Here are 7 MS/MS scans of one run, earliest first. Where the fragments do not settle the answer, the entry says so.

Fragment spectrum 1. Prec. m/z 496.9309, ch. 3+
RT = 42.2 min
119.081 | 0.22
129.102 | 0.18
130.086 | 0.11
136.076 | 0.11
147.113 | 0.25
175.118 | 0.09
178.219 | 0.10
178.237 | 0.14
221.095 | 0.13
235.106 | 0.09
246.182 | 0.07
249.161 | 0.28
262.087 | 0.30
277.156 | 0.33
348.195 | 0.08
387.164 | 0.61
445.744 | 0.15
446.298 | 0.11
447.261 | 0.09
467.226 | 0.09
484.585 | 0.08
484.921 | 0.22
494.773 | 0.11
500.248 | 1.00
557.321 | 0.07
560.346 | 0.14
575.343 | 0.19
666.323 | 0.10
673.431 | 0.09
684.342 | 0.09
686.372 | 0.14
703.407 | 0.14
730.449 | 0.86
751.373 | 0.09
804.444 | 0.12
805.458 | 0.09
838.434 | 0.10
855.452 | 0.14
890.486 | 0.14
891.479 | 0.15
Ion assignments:
147.113  y1
246.182  y2
446.298  y4
575.343  y5
703.407  y6
804.444  y7
891.479  y8
494.773  y9++
387.164  b3
500.248  b4
684.342  b6
129.102  y1-H2O
130.086  y1-NH3
557.321  y5-H2O
686.372  y6-NH3
666.323  b6-H2O
Potential peptides:
- RDDIPSTQESLVK isolated at M+1 99%
Calculated mass: 1486.7627 Da | Intensity explained: 45% | Backbone bonds with an ion: 9 of 12

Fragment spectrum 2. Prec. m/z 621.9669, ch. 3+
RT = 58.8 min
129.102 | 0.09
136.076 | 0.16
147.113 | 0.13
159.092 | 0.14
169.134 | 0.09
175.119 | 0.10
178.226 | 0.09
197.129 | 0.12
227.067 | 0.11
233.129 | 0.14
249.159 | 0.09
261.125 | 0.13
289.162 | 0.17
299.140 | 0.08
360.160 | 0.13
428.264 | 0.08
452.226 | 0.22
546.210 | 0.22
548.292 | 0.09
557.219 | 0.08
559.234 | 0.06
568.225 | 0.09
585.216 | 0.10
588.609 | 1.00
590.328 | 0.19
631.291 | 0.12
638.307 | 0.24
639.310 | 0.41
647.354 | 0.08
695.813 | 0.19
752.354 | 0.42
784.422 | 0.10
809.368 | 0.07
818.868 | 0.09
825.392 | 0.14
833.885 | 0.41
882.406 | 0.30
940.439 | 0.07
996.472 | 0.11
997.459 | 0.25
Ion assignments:
147.113  y1
548.292  y5
647.354  y6
784.422  y7
631.291  y11++
695.813  y12++
752.354  y13++
833.885  y14++
882.406  y15++
588.609  y15+++
197.129  b2
809.368  b14++
129.102  y1-H2O
997.459  y9-NH3
169.134  a2
136.076  Y immonium
Potential peptides:
- VPYLEC(+57.02)STEHVMNGVK isolated at M+1 99%
Calculated mass: 1861.8703 Da | Intensity explained: 53% | Backbone bonds with an ion: 10 of 15

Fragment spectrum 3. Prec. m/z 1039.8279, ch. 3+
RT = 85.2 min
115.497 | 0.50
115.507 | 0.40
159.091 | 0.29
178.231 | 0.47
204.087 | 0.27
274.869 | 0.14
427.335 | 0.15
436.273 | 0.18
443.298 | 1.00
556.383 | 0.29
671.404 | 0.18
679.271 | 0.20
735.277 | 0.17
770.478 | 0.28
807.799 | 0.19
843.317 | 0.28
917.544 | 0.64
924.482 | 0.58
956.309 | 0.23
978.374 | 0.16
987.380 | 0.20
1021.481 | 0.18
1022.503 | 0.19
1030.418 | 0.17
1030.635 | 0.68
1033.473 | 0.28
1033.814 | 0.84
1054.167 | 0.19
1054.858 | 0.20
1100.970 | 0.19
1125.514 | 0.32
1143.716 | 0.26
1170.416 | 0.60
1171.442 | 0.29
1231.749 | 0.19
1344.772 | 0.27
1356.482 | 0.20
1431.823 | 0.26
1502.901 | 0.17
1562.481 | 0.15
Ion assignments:
443.298  y4
556.383  y5
671.404  y6
770.478  y7
917.544  y8
1030.635  y9
1143.716  y10
1344.772  y12
1431.823  y13
1170.416  b10
807.799  b13++
843.317  b14++
987.380  b17++
956.309  b8-H2O
978.374  b17-H2O++
1033.473  precursor-H2O+++
1033.814  precursor-NH3+++
159.091  W immonium
Potential peptides:
- ENC(+57.02)HC(+57.02)GESPVWEEASNSLLFVDIPAKK isolated at M+1 90%
Calculated mass: 3115.4379 Da | Intensity explained: 56% | Backbone bonds with an ion: 11 of 26

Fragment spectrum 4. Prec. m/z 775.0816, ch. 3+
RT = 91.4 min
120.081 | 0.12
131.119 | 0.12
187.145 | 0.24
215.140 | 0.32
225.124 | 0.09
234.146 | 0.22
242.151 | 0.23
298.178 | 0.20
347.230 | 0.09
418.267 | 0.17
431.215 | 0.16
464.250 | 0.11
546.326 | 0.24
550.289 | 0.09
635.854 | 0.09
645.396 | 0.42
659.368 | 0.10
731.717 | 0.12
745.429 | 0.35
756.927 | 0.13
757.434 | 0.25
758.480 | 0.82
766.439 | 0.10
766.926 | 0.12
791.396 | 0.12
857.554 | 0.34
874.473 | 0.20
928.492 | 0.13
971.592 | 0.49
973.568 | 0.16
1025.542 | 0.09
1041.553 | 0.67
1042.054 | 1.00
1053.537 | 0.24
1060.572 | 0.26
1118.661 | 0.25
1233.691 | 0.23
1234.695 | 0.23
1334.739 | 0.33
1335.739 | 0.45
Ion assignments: none
Potential peptides: no peptide assigned

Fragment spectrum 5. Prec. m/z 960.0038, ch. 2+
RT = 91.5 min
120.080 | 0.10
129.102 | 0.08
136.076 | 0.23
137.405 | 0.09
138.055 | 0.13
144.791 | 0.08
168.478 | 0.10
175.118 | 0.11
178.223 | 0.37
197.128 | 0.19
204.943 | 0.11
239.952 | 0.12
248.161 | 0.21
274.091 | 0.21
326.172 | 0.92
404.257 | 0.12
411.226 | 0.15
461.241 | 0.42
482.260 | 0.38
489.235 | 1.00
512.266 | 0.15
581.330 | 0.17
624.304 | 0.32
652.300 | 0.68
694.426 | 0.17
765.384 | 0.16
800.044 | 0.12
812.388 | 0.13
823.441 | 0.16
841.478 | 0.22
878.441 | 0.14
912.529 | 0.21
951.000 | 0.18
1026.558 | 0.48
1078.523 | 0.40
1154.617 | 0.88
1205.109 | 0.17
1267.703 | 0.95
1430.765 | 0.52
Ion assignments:
248.161  y2
411.226  y3
482.260  y4
581.330  y5
694.426  y6
841.478  y7
912.529  y8
1026.558  y9
1154.617  y10
1267.703  y11
1430.765  y12
197.128  b2
326.172  b3
489.235  b4
652.300  b5
765.384  b6
1078.523  b9
129.102  y1-H2O
461.241  a4
624.304  a5
951.000  precursor-H2O++
120.080  F immonium
136.076  Y immonium
Potential peptides:
- (+26.02)-LGEYYLQNAFLVAYTK 90%
Calculated mass: 1917.9877 Da | Intensity explained: 80% | Backbone bonds with an ion: 13 of 15

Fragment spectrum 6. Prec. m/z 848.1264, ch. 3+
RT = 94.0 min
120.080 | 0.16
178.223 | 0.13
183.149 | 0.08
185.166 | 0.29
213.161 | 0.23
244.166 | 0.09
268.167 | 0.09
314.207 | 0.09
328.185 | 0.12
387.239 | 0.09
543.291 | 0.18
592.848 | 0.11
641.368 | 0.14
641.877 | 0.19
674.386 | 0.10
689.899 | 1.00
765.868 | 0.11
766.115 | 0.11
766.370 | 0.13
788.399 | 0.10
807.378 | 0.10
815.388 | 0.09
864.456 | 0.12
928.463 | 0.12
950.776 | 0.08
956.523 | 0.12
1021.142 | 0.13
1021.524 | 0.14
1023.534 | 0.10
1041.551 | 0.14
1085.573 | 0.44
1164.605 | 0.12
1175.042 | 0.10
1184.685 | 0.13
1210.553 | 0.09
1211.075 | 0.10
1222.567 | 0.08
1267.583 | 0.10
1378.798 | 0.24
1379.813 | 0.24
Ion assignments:
788.399  y7
1085.573  y10
543.291  y10++
928.463  b8
1041.551  b9
1023.534  b9-H2O
120.080  F immonium
Potential peptides:
- LSVLEEEQLPLGFPSIDMGPQLK isolated at M+2 60%

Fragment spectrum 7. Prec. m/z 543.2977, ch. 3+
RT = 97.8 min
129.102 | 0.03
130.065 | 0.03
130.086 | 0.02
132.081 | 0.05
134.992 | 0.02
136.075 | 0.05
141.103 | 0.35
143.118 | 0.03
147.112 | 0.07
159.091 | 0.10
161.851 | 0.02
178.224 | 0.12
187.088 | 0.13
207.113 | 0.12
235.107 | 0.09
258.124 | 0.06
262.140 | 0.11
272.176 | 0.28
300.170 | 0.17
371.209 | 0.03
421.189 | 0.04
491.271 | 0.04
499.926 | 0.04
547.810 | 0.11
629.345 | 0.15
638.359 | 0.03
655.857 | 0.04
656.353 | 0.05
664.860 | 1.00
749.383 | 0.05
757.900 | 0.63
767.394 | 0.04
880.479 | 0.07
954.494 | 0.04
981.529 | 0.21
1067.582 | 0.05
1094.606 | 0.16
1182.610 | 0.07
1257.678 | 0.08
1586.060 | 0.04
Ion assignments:
147.112  y1
262.140  y2
767.394  y6
880.479  y7
981.529  y8
491.271  y8++
1094.606  y9
547.810  y9++
1257.678  y10
629.345  y10++
664.860  y11++
757.900  y12++
300.170  b2
371.209  b3
129.102  y1-H2O
130.086  y1-NH3
749.383  y6-H2O
655.857  y11-H2O++
656.353  y11-NH3++
272.176  a2
207.113  int(AY-CO)
235.107  int(AY)
258.124  int(WA)
421.189  int(WAY)
136.075  Y immonium
159.091  W immonium
Potential peptides:
- LWAYLTIEQLLDK with a sodium ion in place of a proton (+21.982 Da) (unlocalised) 90%

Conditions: Cleavage enzyme: trypsin. Fragmentation: HCD; instrument: Orbitrap Fusion Lumos.